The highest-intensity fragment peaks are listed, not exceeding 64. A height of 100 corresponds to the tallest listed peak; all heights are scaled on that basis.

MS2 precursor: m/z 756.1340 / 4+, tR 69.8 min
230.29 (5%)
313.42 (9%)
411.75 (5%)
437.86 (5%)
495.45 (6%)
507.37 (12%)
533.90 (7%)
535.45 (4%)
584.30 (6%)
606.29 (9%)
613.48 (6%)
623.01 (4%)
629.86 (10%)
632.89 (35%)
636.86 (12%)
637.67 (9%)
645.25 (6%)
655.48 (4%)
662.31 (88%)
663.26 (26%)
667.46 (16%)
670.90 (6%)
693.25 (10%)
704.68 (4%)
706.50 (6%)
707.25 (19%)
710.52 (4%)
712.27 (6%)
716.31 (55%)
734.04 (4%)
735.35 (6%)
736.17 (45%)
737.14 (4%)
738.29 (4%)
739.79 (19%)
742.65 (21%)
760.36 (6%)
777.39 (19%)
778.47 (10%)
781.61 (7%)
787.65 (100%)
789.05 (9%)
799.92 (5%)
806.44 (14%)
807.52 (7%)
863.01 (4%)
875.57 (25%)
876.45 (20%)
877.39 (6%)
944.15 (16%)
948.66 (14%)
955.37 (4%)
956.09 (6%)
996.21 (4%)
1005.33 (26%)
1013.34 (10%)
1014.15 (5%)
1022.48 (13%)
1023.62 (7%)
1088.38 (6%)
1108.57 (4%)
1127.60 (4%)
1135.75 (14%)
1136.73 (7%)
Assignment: [+229.1629]-GTFASLSELHC[+47.9847]DK[+229.1629]LHVDPENFR 90%
Precursor error: +0.0 ppm
Backbone bonds with an ion: 13 of 21
Neutral mass: 3020.507 Da
Ions assigned: y8²⁺ or a3 (507.37); b4 (606.29); y13³⁺ (629.86); b13³⁺ (632.89); b10²⁺ (636.86); y5-NH3 (645.25); y5 (662.31); y5+i (663.26); y14³⁺ (667.46); b5 (693.25); b11²⁺ (712.27); b15³⁺ (716.31); y10²⁺ (742.65); y6 (777.39); b17³⁺ (787.65); y11²⁺ (799.92); b6 (806.44); b6+i (807.52); y12²⁺ (875.57); y7 (876.45); y7+i (877.39); y13²⁺ (944.15); b13²⁺ (948.66); b14²⁺ (1005.33); y8 (1013.34); y8+i (1014.15); b8 (1022.48); b8+i (1023.62); b9 (1135.75); b9+i (1136.73)

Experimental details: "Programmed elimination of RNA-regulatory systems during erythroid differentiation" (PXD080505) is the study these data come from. Species listed for the study: Homo sapiens and Mus musculus. Recorded for this sample: material: sorted blood reticulocytes; method: TMT multiplexed, SPS-MS3 with FAIMS; fraction: BPRP fraction 05. The peptides come from proteins digested with trypsin. MS/MS fragmentation: CID. Fragments were measured at unit resolution, so match them within 0.5 m/z.